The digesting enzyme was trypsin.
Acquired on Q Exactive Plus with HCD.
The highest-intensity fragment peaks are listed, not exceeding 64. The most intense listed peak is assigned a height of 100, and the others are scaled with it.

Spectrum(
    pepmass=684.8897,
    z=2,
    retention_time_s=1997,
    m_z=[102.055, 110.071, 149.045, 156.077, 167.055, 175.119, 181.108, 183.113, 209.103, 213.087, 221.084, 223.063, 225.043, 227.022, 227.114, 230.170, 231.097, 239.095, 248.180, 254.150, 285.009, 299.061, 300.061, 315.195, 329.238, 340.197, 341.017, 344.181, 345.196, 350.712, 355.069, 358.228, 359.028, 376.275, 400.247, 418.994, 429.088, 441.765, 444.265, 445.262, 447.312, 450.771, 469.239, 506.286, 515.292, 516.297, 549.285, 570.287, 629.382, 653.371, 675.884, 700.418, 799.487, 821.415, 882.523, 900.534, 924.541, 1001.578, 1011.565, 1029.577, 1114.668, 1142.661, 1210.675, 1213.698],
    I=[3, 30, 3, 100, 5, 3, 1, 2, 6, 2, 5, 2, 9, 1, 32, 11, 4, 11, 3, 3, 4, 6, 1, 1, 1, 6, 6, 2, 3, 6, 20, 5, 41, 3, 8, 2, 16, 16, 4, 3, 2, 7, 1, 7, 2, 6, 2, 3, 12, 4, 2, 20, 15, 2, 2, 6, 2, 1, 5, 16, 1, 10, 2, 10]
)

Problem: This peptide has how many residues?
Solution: A total of 11 residues.

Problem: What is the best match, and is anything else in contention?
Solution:
1. [TMT6plex]-QSALAVTELAH [firm]

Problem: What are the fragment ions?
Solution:
y1	156.077
y2	227.114
y3	340.197
y4	469.239
y5	570.287
b1	358.228
b2	445.262
b3	516.297
b4	629.382
b5	700.418
b6	799.487
b7	900.534
b8	1029.577
b9	1142.661
b10	1213.698
y2-H2O	209.103
b7-H2O	882.523
a8	1001.578
a9	1114.668
parent-H2O^2+	675.884
internal-TE-H2O	213.087
internal-TE	231.097
internal-TEL	344.181
Imm-E	102.055
Imm-H	110.071
cleaved tag	230.170

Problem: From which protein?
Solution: HAMP domain-containing protein (E8L03_17095, A0ABX6NIQ4), residues 727 to 737 (not unique: other genes encoding it, 1).